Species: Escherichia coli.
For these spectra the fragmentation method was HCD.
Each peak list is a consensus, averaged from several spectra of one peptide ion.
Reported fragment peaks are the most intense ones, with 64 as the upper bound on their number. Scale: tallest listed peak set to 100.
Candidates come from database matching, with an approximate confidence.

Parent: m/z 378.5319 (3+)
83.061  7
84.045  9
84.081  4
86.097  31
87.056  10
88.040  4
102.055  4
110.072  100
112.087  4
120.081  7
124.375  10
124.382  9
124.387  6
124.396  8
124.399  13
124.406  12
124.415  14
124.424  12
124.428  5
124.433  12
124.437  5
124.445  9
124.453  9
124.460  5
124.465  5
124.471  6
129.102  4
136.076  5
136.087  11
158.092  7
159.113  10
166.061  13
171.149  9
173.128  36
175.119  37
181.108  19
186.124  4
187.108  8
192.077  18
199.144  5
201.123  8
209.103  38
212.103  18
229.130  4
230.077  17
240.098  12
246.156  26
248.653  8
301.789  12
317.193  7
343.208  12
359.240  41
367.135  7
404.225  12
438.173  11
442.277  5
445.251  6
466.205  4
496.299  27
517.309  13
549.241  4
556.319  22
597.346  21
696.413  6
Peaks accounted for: {"175.119": "y1", "246.156": "y2", "359.240": "y3", "496.299": "y4", "248.653": "y4++", "597.346": "y5", "696.413": "y6", "209.103": "b2", "438.173": "b4", "158.092": "y1-NH3", "229.130": "y2-NH3", "181.108": "a2", "173.128": "int. VT-CO", "201.123": "int. VT", "230.077": "int. ND", "367.135": "int. HND", "466.205": "int. HNDV", "86.097": "Imm-L/I", "87.056": "Imm-N", "88.040": "Imm-D", "110.072": "Imm-H", "112.087": "Imm-R-NH3"}
Peptide call: AHNDVTHLAR
Est. probability: 99%
Other contenders: none found
Chemical formula: C47H76N18O15 | Monoisotopic mass: 1132.5738 Da | Matched intensity: 55% | Residues whose order the peaks leave open: A1-H2, N3-D4